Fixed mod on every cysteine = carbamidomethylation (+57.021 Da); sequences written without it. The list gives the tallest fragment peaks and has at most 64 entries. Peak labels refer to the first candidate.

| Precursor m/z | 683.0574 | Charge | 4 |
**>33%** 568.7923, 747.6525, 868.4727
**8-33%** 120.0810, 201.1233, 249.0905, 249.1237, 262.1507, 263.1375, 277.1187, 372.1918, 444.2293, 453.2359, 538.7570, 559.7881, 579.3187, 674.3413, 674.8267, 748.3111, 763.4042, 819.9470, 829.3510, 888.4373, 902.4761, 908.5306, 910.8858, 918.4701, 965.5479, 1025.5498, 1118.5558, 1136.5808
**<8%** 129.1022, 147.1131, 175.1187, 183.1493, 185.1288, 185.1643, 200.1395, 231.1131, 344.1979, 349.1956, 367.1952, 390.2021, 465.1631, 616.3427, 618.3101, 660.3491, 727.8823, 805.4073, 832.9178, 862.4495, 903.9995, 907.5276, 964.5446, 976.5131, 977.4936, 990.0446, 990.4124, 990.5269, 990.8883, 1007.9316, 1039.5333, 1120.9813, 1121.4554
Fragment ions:
- y1 +R, 175.12
- y2 +S, 262.15
- y9^2, 538.76
- y14^2, 829.35
- y15^2 +Y, 910.89
- y17^2 +GH, 1007.93
- y19^2 +PE, 1120.98
- y19^3, 747.65
- b2 +EF, 277.12
- b3 +I, 390.20
- b3-H2O, 372.19
- a2, 249.12
- immonium F, 120.08
Candidate peptides:
* EFIVPEGHYFMMGDNRDNSLDSR	0.90
Mods: none
Calculated monoisotopic mass: 2728.2010 Da
Bond coverage: 9 of 22
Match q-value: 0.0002
Residues whose order the peaks leave open: E1-F2, P5-E6, G7-H8, F10-D14, N15-D21

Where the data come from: The proteins were cleaved with trypsin. Peptides were fragmented with HCD and the spectra were recorded on Orbitrap Exploris 480.